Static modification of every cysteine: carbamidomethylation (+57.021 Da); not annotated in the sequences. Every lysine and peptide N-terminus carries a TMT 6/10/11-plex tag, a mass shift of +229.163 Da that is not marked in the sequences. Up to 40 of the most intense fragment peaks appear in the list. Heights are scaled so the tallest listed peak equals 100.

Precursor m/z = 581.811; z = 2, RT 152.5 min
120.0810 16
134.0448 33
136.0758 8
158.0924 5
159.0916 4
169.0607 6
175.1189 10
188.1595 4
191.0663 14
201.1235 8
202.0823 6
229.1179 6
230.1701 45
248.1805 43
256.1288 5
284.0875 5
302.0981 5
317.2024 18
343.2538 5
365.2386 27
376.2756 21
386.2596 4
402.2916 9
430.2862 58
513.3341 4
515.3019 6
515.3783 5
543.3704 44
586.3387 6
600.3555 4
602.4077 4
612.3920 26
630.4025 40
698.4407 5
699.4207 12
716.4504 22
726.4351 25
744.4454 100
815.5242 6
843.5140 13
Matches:
- SLLSNVEGD [confident]
Formula: C46[13C]4H84N11[15N]O19
Monoisotopic mass: 1161.6080 Da
Backbone bonds with an ion: 8 of 8
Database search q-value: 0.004
Protein: Carbonic anhydrase 1 (CA1, P00915)
Termini: one end was not made by the enzyme
Marked peaks:
134.0448  y1
191.0663  y2
201.1235  LS internal
202.0823  SN internal
229.1179  VE internal
230.1701  cleaved tag
302.0981  y3-H2O
317.2024  b1
402.2916  a2
430.2862  b2
515.3783  a3
543.3704  b3
602.4077  a4
612.3920  b4-H2O
630.4025  b4
716.4504  a5
726.4351  b5-H2O
744.4454  b5
815.5242  a6
843.5140  b6

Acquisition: In terms of species, the sample is from Homo sapiens. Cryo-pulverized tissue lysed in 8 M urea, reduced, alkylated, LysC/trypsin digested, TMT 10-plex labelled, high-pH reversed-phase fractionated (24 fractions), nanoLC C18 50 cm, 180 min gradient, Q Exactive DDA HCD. The sample was digested using trypsin. How were the spectra acquired? On Q Exactive, using HCD.